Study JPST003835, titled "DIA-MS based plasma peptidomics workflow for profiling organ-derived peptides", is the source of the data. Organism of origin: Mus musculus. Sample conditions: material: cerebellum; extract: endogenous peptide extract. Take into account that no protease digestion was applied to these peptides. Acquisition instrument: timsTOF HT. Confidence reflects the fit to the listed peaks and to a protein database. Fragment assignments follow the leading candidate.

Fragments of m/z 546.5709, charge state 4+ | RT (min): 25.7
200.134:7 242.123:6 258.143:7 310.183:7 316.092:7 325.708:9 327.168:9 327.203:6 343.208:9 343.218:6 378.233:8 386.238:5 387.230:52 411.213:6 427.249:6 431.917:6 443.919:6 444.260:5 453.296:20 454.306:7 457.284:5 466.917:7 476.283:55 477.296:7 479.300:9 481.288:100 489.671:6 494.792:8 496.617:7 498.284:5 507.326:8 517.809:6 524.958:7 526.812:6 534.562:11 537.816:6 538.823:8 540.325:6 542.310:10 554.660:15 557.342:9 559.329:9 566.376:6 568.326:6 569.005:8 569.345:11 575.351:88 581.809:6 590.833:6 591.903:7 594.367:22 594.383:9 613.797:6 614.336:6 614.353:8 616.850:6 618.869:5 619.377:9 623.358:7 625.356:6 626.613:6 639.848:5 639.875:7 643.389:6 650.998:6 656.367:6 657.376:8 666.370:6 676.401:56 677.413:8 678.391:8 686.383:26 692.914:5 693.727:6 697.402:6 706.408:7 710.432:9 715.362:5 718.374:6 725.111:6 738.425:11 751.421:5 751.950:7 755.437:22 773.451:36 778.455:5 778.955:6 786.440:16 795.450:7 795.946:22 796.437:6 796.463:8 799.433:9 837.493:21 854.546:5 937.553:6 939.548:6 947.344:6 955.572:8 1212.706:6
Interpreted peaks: [(476.283, "y4"), (575.351, "y5"), (676.401, "y6"), (773.451, "y7"), (387.230, "y7²⁺"), (623.358, "y12²⁺"), (795.450, "y16²⁺"), (568.326, "y17³⁺"), (657.376, "y20³⁺"), (481.288, "b5"), (594.367, "b6"), (738.425, "b8"), (837.493, "b9"), (569.345, "b12²⁺"), (618.869, "b13²⁺"), (557.342, "y5-H2O"), (755.437, "y7-H2O"), (614.353, "y12-H2O²⁺"), (786.440, "y16-H2O²⁺"), (697.402, "b15-NH3²⁺"), (795.946, "b17-H2O²⁺"), (796.437, "b17-NH3²⁺"), (453.296, "a5"), (566.376, "a6"), (710.432, "a8"), (542.310, "precursor-NH3⁴⁺"), (258.143, "int ISG"), (343.208, "int VSR"), (386.238, "int GVTK"), (444.260, "int TVSR")]
Proposed sequence: GRAPVISGVTKAVSSPTVSRLT, very strong
Mods: none
Calculated mass: 2182.2434 Da
Error: +5.1 ppm
Share of listed intensity explained: 56%
Species: Mus musculus
Neutral mass: 2182.254 Da